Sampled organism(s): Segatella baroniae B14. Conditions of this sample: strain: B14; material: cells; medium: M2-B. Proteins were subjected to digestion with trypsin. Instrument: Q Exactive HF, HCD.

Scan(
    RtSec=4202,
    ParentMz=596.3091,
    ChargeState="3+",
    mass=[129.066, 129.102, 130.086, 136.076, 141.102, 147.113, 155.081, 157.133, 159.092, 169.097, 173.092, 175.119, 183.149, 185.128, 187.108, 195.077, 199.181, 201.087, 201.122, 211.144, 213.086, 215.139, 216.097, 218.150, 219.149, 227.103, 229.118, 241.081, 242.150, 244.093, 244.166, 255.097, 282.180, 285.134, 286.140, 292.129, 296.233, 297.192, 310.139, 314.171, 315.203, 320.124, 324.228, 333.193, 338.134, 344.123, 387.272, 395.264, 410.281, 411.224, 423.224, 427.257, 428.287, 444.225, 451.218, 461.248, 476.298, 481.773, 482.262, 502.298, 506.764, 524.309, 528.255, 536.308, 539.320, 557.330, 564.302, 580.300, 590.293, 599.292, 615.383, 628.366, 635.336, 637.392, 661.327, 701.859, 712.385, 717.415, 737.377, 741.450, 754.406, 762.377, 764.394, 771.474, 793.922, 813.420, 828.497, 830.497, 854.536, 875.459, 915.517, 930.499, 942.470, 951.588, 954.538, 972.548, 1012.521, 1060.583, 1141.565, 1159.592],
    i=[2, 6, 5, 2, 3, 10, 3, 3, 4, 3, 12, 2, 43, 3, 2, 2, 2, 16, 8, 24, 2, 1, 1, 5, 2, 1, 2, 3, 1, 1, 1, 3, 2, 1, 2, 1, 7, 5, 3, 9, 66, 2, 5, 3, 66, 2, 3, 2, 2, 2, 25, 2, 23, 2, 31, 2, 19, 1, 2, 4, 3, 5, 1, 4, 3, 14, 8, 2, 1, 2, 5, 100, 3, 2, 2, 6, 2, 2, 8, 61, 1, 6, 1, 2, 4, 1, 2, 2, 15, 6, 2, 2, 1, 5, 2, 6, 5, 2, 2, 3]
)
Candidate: AELAGSVFHLTAEQWK
Posterior probability: 0.90
Modifications: none
Theoretical neutral mass: 1785.9050 Da
Precursor error: +0.3 ppm
Cleavages seen: 12 of 15
Source protein: Triosephosphate isomerase (tpiA_2, D8DVS6)
Measured neutral mass: 1785.905 Da
Order not shown by the fragments: A1-E2, G5-V7
Ion assignments: 129.102 -> y1-H2O, 130.086 -> y1-NH3, 147.113 -> y1, 159.092 -> imm. W, 173.092 -> a2, 201.087 -> b2, 314.171 -> b3, 333.193 -> y2, 444.225 -> y3-NH3, 461.248 -> y3, 506.764 -> y8 2+, 580.300 -> y9 2+, 590.293 -> y4, 661.327 -> y5, 701.859 -> y12 2+, 737.377 -> y13 2+, 762.377 -> y6, 793.922 -> y14 2+, 875.459 -> y7, 1012.521 -> y8, 1159.592 -> y9